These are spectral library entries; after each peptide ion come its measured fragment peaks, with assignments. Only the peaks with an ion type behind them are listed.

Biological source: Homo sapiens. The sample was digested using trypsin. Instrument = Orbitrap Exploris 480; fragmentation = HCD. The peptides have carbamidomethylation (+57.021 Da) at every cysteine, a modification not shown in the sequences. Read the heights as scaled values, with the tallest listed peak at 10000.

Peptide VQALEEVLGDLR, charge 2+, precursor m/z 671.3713
* (157.134,460) internal AL-CO
* (175.119,1026) y1
* (185.129,518) internal AL
* (200.103,642) internal QA
* (200.140,388) a2
* (211.108,1931) b2-NH3
* (215.139,278) internal LE-CO
* (228.135,5479) b2
* (243.134,455) internal LE
* (259.092,327) internal EE
* (288.203,4922) y2
* (299.172,4243) b3
* (313.187,362) internal QAL
* (384.259,269) a4
* (403.229,318) y3
* (412.256,401) b4
* (460.252,1220) y4
* (573.336,1852) y5
* (612.833,527) y11-H2O^2
* (653.322,306) b6-NH3
* (783.435,331) y7-H2O
* (801.447,3264) y7
* (912.484,639) y8-H2O
* (930.490,5459) y8
* (1043.574,3972) y9
* (1114.611,10000) y10
* (1225.644,768) y11-NH3
P(correct): 99%